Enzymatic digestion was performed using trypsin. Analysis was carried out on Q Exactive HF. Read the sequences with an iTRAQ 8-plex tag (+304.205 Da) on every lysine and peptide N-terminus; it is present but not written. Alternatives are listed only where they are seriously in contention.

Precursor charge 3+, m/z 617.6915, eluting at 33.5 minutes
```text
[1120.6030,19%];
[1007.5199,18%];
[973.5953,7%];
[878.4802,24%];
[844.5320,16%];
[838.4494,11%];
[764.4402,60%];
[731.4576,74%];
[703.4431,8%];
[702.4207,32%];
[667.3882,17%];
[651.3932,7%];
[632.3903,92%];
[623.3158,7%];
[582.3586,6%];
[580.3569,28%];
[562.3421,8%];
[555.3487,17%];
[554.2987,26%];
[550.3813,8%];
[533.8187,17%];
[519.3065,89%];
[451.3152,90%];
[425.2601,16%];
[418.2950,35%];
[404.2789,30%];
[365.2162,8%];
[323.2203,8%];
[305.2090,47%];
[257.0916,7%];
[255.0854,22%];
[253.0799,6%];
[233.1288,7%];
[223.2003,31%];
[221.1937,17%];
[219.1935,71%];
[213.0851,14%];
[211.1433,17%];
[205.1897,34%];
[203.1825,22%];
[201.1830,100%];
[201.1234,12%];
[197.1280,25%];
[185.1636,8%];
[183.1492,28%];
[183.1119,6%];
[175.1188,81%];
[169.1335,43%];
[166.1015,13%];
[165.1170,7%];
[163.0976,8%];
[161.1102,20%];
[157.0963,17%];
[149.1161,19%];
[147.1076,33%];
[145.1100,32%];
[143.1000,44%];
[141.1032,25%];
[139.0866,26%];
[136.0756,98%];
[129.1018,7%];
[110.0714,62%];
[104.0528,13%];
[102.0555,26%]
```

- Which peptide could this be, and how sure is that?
  VDLVLENPLELHR 99%

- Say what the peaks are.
  175.1188 -> y1, 425.2601 -> y3, 554.2987 -> y4, 667.3882 -> y5, 764.4402 -> y6, 878.4802 -> y7, 1007.5199 -> y8, 1120.6030 -> y9, 404.2789 -> b1, 519.3065 -> b2, 632.3903 -> b3, 731.4576 -> b4, 844.5320 -> b5, 973.5953 -> b6, 102.0555 -> E immonium, 110.0714 -> H immonium, 305.2090 -> cleaved tag

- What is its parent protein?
  Cadherin domain-containing protein (A0A3Q1G6F0), residues 69 to 81; the same sequence is also encoded elsewhere (other genes: 1).

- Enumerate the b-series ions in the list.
  b1, b2, b3, b4, b5 and b6.